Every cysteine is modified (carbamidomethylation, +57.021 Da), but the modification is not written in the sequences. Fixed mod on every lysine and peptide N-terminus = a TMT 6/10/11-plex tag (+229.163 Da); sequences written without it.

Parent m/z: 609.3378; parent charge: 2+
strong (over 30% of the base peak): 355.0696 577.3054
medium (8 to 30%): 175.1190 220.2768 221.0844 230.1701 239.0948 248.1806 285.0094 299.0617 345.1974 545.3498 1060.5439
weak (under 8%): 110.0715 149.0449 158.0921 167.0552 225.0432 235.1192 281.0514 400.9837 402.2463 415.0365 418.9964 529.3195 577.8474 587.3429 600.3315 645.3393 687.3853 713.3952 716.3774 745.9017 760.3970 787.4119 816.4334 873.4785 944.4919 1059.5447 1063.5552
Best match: DIASAEQVR (0.99)
Intensity explained: 22% | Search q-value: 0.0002 | From protein: 3-isopropylmalate dehydratase large subunit (leuC, A0A6P1ZH56) | Taxon: Oceanidesulfovibrio marinus | Measured neutral mass: 1216.661 Da
Ions assigned: 175.1190: y1, 230.1701: tag ion, 345.1974: b1, 873.4785: y8, 402.2463: y3, 687.3853: b5, 816.4334: b6, 158.0921: y1-NH3, 944.4919: b7, 760.3970: y7, 529.3195: b3, 600.3315: parent-H2O++

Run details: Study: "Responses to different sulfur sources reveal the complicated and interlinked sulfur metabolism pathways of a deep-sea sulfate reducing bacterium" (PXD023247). The sample analysed here came from Oceanidesulfovibrio marinus. Experimental condition: run type: fraction series; strain: CS1; material: cells. The proteins had been digested by trypsin. The instrument was Q Exactive Plus, and the fragmentation method was HCD.